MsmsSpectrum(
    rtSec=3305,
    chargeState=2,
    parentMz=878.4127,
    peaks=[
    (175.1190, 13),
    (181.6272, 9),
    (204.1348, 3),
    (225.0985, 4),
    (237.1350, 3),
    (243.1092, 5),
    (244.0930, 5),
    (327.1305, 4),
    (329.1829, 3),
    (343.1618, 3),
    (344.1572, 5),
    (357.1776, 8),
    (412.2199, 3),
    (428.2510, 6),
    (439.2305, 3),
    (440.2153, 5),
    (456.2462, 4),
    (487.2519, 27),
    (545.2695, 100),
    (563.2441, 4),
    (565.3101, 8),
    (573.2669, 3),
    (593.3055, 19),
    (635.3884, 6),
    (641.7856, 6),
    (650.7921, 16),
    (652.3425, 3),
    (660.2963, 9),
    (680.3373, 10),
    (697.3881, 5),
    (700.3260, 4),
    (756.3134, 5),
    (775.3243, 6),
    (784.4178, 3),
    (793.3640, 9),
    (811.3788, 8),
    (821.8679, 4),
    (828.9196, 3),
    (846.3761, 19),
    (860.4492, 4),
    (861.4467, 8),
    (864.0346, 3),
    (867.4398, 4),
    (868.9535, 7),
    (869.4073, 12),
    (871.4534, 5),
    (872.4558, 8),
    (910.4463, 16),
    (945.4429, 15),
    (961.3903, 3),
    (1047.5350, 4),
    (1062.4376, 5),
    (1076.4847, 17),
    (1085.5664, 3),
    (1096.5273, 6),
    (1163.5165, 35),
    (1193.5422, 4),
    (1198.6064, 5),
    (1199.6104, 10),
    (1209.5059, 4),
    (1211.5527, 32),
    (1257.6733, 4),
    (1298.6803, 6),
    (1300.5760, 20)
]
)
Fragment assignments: 175.1190 (y1 +R), 545.2695 (y5), 660.2963 (y6 +D), 846.3761 (y7 +W), 945.4429 (y8 +V), 1076.4847 (y9 +M), 1163.5165 (y10 +S), 1300.5760 (y11 +H), 650.7921 (y11 2+), 700.3260 (y12 2+ +V), 793.3640 (y14 2+ +GE), 821.8679 (y15 2+ +G), 357.1776 (b4), 456.2462 (b5 +V), 593.3055 (b6 +H), 680.3373 (b7 +S), 811.3788 (b8 +M), 910.4463 (b9 +V), 1096.5273 (b10 +W), 1211.5527 (b11 +D), 344.1572 (y3-NH3), 641.7856 (y11-H2O 2+), 1193.5422 (b11-H2O), 329.1829 (a4), 428.2510 (a5), 565.3101 (a6), 652.3425 (a7), 869.4073 (prec-H2O 2+), 225.0985 (internal-HS), 237.1350 (internal-VH), 244.0930 (internal-GGE), 343.1618 (internal-GGEV)
Potential peptides:
- LGGEVHSMVWDPSGER (0.99)
Mass error: +3.5 ppm; Matched intensity: 71%; Cleavages seen: 11 of 15; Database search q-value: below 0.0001; From protein: Aladin (Aaas, G3HV48); Measured neutral mass: 1754.811 Da; Order not fixed by the main ion series: G3-E4, P12-E15

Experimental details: Source species: Cricetulus griseus. Experimental condition: strain: CHO-K1GS (non-antibody producing); material: cell pellet; medium: CD FortiCHO with 4 mM L-glutamine; treatment: cycloheximide before harvest; dose: 100 µg/ml for 5 min; time: 96 h (exponential phase). Proteolysis: trypsin. Fragmentation was carried out by HCD, with Orbitrap Eclipse as the instrument.